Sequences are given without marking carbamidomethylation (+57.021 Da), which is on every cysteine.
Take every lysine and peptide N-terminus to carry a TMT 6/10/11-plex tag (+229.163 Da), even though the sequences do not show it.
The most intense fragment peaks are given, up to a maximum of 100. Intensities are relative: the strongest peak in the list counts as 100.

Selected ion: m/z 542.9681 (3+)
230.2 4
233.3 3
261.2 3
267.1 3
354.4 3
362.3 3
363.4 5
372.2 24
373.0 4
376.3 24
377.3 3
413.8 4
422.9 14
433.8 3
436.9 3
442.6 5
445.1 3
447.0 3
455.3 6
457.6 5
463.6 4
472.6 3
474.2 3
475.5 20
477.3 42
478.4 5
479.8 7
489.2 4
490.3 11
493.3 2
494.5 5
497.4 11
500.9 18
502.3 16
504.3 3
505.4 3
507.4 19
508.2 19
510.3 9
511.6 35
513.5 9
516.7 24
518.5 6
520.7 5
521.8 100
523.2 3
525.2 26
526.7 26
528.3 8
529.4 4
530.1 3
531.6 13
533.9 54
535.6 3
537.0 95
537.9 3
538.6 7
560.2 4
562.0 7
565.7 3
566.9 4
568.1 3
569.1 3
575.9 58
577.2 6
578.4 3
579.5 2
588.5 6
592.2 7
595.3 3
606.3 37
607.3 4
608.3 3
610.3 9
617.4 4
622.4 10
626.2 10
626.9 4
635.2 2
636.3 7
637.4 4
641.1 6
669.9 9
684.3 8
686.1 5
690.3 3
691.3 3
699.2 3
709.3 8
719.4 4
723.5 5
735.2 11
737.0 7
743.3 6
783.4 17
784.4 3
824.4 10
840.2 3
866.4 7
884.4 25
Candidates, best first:
#1 FGSYVTHETK | 0.99
Chemical formula: C69[13C]8H117N15[15N]2O21
Theoretical neutral mass: 1625.8819 Da
Error: +0.3 ppm
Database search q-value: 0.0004
Observed mass: 1625.882 Da
Termini: one end was not made by the enzyme
Order not fixed by the main ion series: F1-Y4
Annotated peaks: y1 (376.3); y2 (477.3); y3 (606.3); y4 (743.3); y4++ (372.2); y5++ (422.9); b4 (684.3); b5 (783.4); b6 (884.4); b7++ (511.6); b8++ (575.9); b7-H2O++ (502.3); a3 (493.3); b9++ or y9++ (626.2); precursor-H2O+++ (537.0); y2 13C (478.4); y3 13C (607.3); b5 13C (784.4)

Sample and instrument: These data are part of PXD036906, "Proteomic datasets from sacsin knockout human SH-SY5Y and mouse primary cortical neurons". In terms of species, the sample is from Mus musculus. Proteolysis: trypsin. How were the ions fragmented? By CID. Low-resolution MS/MS; allow 0.5 m/z on fragment masses.